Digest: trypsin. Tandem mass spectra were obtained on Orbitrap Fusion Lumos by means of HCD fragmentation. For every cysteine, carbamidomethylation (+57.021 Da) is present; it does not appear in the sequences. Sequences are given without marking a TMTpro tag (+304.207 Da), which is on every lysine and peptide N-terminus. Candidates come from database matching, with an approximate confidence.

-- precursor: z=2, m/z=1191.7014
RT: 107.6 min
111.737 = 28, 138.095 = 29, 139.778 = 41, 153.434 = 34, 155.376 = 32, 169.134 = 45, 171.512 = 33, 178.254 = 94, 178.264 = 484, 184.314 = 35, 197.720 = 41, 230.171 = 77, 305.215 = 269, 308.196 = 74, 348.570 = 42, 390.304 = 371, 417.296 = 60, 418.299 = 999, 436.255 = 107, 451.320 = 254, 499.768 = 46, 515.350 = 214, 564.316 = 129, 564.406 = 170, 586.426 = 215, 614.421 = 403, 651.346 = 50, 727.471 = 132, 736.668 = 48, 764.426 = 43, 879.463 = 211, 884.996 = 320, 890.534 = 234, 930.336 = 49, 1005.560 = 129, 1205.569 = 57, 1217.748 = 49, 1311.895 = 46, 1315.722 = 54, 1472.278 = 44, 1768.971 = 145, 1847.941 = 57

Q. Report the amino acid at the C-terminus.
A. Lysine, symbol K.

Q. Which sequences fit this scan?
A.
  LPVPPLQQSLDYYLK [99%]

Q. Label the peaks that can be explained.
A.
418.299: b1
614.421: b3
390.304: a1
884.996: y12^2+
305.215: cleaved tag
451.320: y1
890.534: y4
586.426: a3
515.350: b2
564.406: y2
1768.971: y12
727.471: y3
564.316: internal PPLQQ
1005.560: y5
436.255: internal PPLQ
308.196: internal PPL
1315.722: y8-H2O
651.346: internal PPLQQS

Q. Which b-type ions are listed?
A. b1, b2 and b3.

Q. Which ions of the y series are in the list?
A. y1, y2, y3, y4, y5 and y12.

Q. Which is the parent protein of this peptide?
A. Carnitine O-acetyltransferase (Crat, P47934), residues 38 to 52.

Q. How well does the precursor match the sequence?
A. The m/z should be 1191.7001 in theory, so the error is +1.1 ppm.